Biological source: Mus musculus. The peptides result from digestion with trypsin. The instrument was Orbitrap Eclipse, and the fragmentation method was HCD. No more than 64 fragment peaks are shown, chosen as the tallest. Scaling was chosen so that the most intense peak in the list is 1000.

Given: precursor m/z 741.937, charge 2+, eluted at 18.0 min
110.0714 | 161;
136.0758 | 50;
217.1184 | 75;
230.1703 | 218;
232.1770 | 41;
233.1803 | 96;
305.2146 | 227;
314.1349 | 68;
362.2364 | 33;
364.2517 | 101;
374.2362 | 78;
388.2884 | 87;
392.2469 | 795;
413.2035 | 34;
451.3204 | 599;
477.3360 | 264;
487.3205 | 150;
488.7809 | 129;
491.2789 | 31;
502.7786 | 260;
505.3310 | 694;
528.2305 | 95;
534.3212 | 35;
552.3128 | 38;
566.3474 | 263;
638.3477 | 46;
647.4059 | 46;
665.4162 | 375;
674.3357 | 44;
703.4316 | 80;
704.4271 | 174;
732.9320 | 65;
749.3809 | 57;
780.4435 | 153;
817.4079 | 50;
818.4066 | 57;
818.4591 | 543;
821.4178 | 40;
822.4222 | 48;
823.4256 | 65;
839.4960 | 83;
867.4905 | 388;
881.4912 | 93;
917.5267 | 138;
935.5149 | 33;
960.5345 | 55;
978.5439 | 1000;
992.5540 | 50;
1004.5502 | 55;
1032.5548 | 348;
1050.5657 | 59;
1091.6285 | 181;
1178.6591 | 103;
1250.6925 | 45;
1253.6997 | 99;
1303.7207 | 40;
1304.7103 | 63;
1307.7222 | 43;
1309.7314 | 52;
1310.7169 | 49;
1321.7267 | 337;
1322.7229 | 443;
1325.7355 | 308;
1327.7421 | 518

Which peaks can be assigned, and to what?
305.2146 → intact tag
314.1349 → int PTD
364.2517 → a1
392.2469 → b1
413.2035 → int PTDV
451.3204 → y1
477.3360 → a2
487.3205 → b2-H2O
505.3310 → b2
528.2305 → int PTDVD
566.3474 → y2
647.4059 → y3-H2O
665.4162 → y3
703.4316 → b4
732.9320 → precursor-H2O 2+
780.4435 → y4
818.4591 → b5
881.4912 → y5
917.5267 → b6
960.5345 → y6-H2O
978.5439 → y6
1032.5548 → b7
1091.6285 → y7

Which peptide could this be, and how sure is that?
1. [TMTpro]-SLPTDVDK[TMTpro] 0.99

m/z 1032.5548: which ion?
The signal at m/z 1032.5548 is annotated b7: the first 7 residues (SLPTDVD), charge 1+.

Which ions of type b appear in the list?
b1, b2, b4, b5, b6 and b7.